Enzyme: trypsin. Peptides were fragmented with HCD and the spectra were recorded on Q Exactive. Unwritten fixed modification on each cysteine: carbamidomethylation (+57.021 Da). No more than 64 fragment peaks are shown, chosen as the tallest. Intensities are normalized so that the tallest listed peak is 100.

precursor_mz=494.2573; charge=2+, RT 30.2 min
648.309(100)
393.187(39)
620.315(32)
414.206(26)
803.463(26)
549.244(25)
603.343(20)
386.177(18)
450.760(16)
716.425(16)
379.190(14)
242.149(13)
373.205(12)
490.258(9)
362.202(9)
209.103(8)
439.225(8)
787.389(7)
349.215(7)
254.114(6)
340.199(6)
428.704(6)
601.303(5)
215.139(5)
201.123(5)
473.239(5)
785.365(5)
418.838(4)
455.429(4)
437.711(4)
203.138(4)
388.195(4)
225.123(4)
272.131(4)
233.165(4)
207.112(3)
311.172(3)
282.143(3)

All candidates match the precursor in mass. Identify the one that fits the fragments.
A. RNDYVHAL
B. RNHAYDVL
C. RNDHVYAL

A, peptide RNDYVHAL. The counts of b and y ions that match are 8 for A, 1 for B and 5 for C.

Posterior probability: 98%
Annotation: 203.138 (y(2)), 209.103 (internal-HA), 340.199 (y(3)), 386.177 (b(3)), 393.187 (b(6)^2+), 428.704 (b(7)^2+), 549.244 (b(4)), 620.315 (a(5)), 648.309 (b(5)), 785.365 (b(6))